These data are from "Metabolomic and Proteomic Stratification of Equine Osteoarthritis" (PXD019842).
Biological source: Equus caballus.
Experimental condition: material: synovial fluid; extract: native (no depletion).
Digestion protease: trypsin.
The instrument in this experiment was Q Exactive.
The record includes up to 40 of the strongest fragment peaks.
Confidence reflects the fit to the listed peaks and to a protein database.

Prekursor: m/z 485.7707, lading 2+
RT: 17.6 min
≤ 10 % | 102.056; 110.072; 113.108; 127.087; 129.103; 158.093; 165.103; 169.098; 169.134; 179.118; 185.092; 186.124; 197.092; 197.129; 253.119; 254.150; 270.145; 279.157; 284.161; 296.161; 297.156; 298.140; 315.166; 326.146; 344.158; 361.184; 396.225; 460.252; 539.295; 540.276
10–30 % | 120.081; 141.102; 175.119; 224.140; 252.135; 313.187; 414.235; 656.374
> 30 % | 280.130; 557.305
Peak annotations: 557.305 -> y5, 656.374 -> y6, 175.119 -> y1, 414.235 -> b3, 298.140 -> b2-NH3, 297.156 -> b2-H2O, 361.184 -> y3, 169.134 -> VP-CO internal, 540.276 -> y5-NH3, 396.225 -> b3-H2O, 460.252 -> y4, 539.295 -> y5-H2O, 279.157 -> y5^2, 158.093 -> y1-NH3, 315.166 -> b2, 344.158 -> y3-NH3, 197.129 -> VP internal, 102.056 -> immonium E, 254.150 -> PVG internal
Best candidate: (+57.02)-EKVPVGER, 65%; alternatively EK(+57.02)VPVGER, 10%